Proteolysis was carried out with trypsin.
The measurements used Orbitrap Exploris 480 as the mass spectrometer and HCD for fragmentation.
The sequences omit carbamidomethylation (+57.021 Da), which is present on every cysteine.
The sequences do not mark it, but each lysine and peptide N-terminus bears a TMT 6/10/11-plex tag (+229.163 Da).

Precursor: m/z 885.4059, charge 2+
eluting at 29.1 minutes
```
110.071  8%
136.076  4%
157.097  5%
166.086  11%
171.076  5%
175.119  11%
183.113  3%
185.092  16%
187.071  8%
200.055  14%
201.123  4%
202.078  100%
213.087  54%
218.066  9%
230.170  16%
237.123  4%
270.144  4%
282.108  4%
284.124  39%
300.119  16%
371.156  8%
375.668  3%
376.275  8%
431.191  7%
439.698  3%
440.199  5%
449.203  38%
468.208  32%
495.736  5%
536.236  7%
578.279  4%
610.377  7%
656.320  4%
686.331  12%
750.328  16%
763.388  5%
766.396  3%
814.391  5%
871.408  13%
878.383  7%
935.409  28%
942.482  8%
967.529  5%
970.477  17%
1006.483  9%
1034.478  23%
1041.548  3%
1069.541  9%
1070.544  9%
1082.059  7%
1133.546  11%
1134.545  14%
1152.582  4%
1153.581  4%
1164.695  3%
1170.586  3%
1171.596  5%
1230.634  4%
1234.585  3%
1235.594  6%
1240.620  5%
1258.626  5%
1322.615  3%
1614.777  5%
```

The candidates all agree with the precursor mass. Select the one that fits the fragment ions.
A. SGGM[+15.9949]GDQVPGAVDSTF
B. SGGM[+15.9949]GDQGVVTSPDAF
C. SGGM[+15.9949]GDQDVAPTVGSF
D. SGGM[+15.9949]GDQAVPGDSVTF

Answer: B
Matched b and y ions: 4 for A, 11 for B, 4 for C and 4 for D.

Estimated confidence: 90%
Ions assigned: y1 (166.086) | tag ion (230.170) | y2 (237.123) | internal-SPD-H2O (282.108) | internal-PDA (284.124) | internal-SPD (300.119) | internal-SPDA (371.156) | y4-H2O (431.191) | y4 (449.203) | y5 (536.236) | b4 (578.279) | b6-CH4SO (686.331) | b6 (750.328) | b7-CH4SO (814.391) | b8-CH4SO (871.408) | b7 (878.383) | b8 (935.409) | b9-CH4SO (970.477) | a9 (1006.483) | b9 (1034.478) | b10-CH4SO (1069.541) | b10-CH4SO M+1 (1070.544) | b10 (1133.546) | b10 M+1 (1134.545) | b11-CH4SO (1170.586) | b11 (1234.585)